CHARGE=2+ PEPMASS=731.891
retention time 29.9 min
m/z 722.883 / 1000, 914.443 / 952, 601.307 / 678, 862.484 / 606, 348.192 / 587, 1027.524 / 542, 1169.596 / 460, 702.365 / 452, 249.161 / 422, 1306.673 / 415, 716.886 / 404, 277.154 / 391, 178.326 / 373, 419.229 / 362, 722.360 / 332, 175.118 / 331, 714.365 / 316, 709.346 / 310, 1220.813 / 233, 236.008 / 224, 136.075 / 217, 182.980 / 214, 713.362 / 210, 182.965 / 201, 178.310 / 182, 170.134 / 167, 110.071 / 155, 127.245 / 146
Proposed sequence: LYAAISSRPGQSGR
Confidence: very likely, 90%
Chemical formula: C62H103N21O20
Calculated mass: 1461.7688 Da
Intensity explained: 60%
Stretches of unproven order: L1-Y2, I5-R8, P9-G13
Explained peaks: 175.118 [y1], 601.307 [y6], 277.154 [b2], 348.192 [b3], 419.229 [b4], 862.484 [b8], 914.443 [y9-NH3], 1027.524 [y10-NH3], 1169.596 [y12-NH3], 249.161 [a2], 722.883 [prec-H2O(2+)], 136.075 [imm. Y]

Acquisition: Organisms in this study: Yarrowia lipolytica and Rhodotorula toruloides. Conditions of this sample: strain: IFO0880; material: cells; method: label-free data-dependent acquisition, Orbitrap Fusion Lumos. For digestion, trypsin was used. Fragmentation = HCD.